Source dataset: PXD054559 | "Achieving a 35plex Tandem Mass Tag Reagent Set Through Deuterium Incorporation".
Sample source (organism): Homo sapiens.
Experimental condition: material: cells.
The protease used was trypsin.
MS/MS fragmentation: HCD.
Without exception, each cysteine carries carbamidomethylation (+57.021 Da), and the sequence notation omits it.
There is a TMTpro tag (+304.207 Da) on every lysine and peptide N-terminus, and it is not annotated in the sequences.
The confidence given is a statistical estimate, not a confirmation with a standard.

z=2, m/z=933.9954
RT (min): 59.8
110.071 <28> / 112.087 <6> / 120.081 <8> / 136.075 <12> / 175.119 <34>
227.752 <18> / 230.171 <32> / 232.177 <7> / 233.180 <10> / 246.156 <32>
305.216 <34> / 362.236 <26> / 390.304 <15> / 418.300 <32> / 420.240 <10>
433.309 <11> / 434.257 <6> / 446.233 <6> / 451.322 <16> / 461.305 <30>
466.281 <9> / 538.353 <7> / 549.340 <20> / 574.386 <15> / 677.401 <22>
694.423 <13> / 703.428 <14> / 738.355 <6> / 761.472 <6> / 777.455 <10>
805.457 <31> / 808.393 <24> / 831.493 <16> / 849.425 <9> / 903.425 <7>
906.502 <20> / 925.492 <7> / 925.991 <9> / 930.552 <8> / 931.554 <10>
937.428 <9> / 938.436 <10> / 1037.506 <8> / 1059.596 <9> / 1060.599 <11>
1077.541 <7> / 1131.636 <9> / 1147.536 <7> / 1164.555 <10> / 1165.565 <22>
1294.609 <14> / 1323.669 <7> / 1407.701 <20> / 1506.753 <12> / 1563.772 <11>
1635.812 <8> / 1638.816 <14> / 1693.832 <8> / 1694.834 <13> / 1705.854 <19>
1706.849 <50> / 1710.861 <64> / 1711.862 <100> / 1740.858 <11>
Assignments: 175.119 y1 +R, 246.156 y2 +A, 446.233 y4 +AE, 808.393 y7 +AYQ, 937.428 y8 +E, 1164.555 y10 +QV, 362.236 b1 +G, 461.305 b2 +V, 574.386 b3 +L, 703.428 b4 +E, 831.493 b5 +Q, 930.552 b6 +V, 1059.596 b7 +E, 1147.536 y10-17, 433.309 a2, 925.492 prec-17^2, 112.087 R-17 immonium, 136.075 Y immonium, 305.216 tag ion, 925.991 prec-17^2+i, 938.436 y8+i, 1060.599 b7+i
Possible sequences:
- GVLEQVEAYQAEAR (0.99)
PTMs: only the fixed ones
Formula: C75[13C]7H132N20[15N]2O27
Theoretical neutral mass: 1865.9808 Da
Error: -2.4 ppm
Matched intensity: 31%
Cleavages seen: 10 of 13
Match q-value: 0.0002
Protein match: Lysine-specific demethylase 5C (KDM5C, P41229)
Protein positions: 875-888
Taxon: Homo sapiens
Residues the ladder does not order: A8-Q10, A11-E12